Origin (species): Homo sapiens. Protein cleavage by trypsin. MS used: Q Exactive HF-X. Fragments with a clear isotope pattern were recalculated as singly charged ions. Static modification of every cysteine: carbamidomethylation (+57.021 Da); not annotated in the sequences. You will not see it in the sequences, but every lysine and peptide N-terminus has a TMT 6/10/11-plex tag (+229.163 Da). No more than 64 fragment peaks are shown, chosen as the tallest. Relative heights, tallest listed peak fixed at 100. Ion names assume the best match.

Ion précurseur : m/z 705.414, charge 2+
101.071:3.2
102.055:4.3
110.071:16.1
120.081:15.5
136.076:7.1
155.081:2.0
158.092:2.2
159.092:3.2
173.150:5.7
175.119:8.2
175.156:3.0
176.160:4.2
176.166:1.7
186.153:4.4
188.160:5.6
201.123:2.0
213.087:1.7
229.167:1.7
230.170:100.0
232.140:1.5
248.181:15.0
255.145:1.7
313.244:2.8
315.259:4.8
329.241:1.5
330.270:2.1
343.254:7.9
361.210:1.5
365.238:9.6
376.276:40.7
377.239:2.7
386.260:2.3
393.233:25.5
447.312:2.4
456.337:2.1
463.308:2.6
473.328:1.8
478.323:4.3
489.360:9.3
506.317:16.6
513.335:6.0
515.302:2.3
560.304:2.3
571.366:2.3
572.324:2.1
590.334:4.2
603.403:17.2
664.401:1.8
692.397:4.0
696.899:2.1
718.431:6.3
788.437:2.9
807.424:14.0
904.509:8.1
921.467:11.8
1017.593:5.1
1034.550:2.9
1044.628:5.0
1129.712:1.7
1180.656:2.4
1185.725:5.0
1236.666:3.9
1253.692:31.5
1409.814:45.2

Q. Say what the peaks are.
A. y1 at 376.276 | y2 at 489.360 | y3 at 603.403 | y4 at 718.431 | y5 at 904.509 | y6 at 1017.593 | b1 at 393.233 | b2 at 506.317 | b3 at 692.397 | b4 at 807.424 | b5 at 921.467 | b6 at 1034.550 | a1 at 365.238 | a2 at 478.323 | a3 at 664.401 | parent-NH3 2+ at 696.899 | parent at 1409.814 | Y immonium at 136.076 | W immonium at 159.092 | tag ion at 230.170

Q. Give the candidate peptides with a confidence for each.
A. YLWN[+0.9840]NIK (secure, 99%)

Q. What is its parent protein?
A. Calpain small subunit 1 (CAPNS1, P04632), residues 166 to 172; the same sequence is also encoded elsewhere (other genes: 1).

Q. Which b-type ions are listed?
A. b1, b2, b3, b4, b5 and b6.